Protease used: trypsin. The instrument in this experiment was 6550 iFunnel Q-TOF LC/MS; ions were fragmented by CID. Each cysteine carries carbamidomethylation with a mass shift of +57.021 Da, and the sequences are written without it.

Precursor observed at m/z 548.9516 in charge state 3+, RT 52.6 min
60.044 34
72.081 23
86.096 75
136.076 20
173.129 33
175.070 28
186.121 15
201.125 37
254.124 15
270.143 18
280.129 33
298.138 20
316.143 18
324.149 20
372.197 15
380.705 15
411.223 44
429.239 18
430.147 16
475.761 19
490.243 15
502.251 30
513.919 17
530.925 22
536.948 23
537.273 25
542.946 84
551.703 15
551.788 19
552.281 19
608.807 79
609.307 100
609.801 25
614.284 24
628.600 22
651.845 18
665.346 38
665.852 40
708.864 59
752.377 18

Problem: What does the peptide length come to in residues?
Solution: A total of 14 residues.

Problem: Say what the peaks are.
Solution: y6(2+) at 380.705; y8(2+) +EN at 502.251; y9(2+) +V at 551.788; y10(2+) +N at 608.807; y11(2+) +I at 665.346; y12(2+) +S at 708.864; y13(2+) +S at 752.377; b4 at 429.239; y6-17(2+) at 372.197; b3-18 at 298.138; b4-18 at 411.223; a2 at 201.125; precursor-18(3+) at 542.946; internal-SS at 175.070; imm. S at 60.044; imm. V at 72.081; imm. L/I at 86.096; y10(2+)+i at 609.307; y11(2+)+i at 665.852

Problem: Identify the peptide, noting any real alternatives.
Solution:
- [Formyl]-LSSINVENVESNRR	0.85

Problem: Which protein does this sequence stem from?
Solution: Fructose-bisphosphate aldolase (L484_013807, W9R450, Morus notabilis), residues 40 to 53; the same sequence is also encoded elsewhere (other genes: 1).

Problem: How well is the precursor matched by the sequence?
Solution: Theoretical m/z = 548.9482, thus error = +6.2 ppm.

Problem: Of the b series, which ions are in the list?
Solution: b4.

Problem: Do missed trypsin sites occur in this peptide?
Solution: 1, located after R13.